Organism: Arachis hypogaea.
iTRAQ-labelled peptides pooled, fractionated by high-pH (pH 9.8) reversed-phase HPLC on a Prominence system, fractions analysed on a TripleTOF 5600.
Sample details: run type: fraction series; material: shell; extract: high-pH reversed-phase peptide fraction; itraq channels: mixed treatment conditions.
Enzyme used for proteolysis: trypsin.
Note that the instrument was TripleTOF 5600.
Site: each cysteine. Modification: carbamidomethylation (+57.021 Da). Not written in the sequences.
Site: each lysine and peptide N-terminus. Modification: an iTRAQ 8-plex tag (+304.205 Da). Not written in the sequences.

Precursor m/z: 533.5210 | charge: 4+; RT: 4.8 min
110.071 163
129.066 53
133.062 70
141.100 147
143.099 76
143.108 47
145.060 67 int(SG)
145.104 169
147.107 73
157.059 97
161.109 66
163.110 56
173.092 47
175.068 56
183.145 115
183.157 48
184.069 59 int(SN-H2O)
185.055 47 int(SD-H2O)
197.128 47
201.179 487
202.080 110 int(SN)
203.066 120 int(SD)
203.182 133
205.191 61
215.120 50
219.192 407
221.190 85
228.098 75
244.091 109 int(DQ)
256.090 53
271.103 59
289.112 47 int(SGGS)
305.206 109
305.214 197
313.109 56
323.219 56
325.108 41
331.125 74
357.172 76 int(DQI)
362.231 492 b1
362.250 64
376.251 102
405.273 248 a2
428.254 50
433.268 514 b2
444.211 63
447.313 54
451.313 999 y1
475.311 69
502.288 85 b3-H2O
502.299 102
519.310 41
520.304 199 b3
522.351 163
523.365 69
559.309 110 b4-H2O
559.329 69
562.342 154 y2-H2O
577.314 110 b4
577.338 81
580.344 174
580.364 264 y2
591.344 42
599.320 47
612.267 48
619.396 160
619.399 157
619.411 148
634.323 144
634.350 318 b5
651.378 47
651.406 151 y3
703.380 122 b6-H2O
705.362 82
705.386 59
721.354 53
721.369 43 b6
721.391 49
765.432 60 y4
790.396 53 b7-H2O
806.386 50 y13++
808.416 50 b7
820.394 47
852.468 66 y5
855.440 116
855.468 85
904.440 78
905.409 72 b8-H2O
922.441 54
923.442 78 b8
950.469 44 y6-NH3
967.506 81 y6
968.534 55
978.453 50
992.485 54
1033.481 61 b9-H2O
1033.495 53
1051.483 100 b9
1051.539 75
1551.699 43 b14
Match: GASGGSSDQIDSNAEK
How sure: 0.99
Other possibilities: none
Modified residues: only the fixed ones
Formula: C72[13C]14H143N25[15N]2O35
Monoisotopic mass: 2130.0650 Da
Precursor mass error: -4.7 ppm
Matched intensity: 46%
Bond coverage: 15 of 15
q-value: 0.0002
Neutral mass: 2130.055 Da
Order not fixed by the main ion series: none